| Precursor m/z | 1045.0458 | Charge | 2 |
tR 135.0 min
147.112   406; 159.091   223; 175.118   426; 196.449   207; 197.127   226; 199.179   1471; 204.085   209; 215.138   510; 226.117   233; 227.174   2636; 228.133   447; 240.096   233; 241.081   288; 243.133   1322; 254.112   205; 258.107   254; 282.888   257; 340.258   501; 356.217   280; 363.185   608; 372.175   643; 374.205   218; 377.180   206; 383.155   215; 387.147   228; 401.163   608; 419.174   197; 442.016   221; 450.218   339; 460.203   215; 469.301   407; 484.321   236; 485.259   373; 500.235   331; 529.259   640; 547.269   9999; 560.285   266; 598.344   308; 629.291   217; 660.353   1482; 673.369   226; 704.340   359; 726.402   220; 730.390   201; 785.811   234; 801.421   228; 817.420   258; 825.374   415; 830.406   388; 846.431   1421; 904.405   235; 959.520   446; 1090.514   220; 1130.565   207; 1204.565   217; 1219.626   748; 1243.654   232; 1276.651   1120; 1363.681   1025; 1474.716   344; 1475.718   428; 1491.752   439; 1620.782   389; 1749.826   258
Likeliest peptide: LIIEEQSGPYIWIPSSEK (firm)
Elemental formula: C97H149N21O30
Calculated monoisotopic mass: 2088.0779 Da
Precursor mass error: -0.4 ppm
Intensity explained: 82%
Backbone bonds with an ion: 14 of 17
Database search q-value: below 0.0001
Organism: Sparus aurata
Measured neutral mass: 2088.077 Da
Labelled peaks: 147.112 y1 +K; 363.185 y3 +SE; 450.218 y4 +S; 547.269 y5 +P; 660.353 y6 +I; 846.431 y7 +W; 959.520 y8 +I; 1219.626 y10 +PY; 1276.651 y11 +G; 1363.681 y12 +S; 1491.752 y13 +Q; 1620.782 y14 +E; 1749.826 y15 +E; 227.174 b2 +LI; 340.258 b3 +I; 469.301 b4 +E; 598.344 b5 +E; 726.402 b6 +Q; 1130.565 b10; 1243.654 b11 +I; 529.259 y5-H2O; 1474.716 y13-NH3; 199.179 a2; 215.138 internal IE-CO; 240.096 internal EQ-H2O; 243.133 internal IE; 258.107 internal EQ; 356.217 internal IIE; 372.175 internal IEE; 374.205 internal PYI; 387.147 internal EEQ; 401.163 internal PSSE; 485.259 internal IIEE; 500.235 internal IEEQ; 560.285 internal PYIW; 673.369 internal PYIWI; 159.091 imm. W; 1475.718 y13-NH3 isotope

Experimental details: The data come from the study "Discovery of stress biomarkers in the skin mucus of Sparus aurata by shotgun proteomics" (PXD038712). Sample origin: Sparus aurata. Experimental condition: material: skin mucus; treatment: hypoxia. Proteolytic enzyme: trypsin. MS/MS acquired on Q Exactive.